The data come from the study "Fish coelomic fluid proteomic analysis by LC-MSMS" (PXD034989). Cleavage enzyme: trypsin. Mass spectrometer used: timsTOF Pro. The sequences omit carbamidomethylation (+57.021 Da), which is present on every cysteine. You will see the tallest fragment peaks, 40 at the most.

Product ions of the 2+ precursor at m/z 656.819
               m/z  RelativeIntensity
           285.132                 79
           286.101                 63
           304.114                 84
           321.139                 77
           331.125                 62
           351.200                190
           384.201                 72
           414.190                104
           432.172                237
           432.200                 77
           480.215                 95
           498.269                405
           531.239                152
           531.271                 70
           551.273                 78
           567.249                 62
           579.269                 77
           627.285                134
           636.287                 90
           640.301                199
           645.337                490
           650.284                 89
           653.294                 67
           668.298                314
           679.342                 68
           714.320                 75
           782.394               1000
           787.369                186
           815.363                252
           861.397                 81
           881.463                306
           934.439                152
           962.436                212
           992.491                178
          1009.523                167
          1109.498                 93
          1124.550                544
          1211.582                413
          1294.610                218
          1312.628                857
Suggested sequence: TSDQVHFFFGK - very strong, 99%
Modifications: none
Molecular formula: C62H85N15O17
Bonds covered: 9 of 10
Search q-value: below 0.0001
Protein: Antithrombin-III (LOC113040139, A0A6P6J8N2)
Peak identities: 782.394 y6; 1312.628 parent; 1124.550 y9; 645.337 y5; 1211.582 y10; 498.269 y4; 668.298 b6; 881.463 y7; 815.363 b7; 432.172 b4; 962.436 b8; 640.301 a6; 351.200 y3; 787.369 a7; 992.491 y8-NH3; 1009.523 y8; 531.239 b5; 934.439 a8; 480.215 int(DQVH); 1109.498 b9; 650.284 b6-H2O; 304.114 b3; 285.132 int(HF); 432.200 int(HFF); 579.269 int(HFFF); 384.201 int(VHF); 531.271 int(VHFF); 286.101 b3-H2O; 331.125 int(SDQ)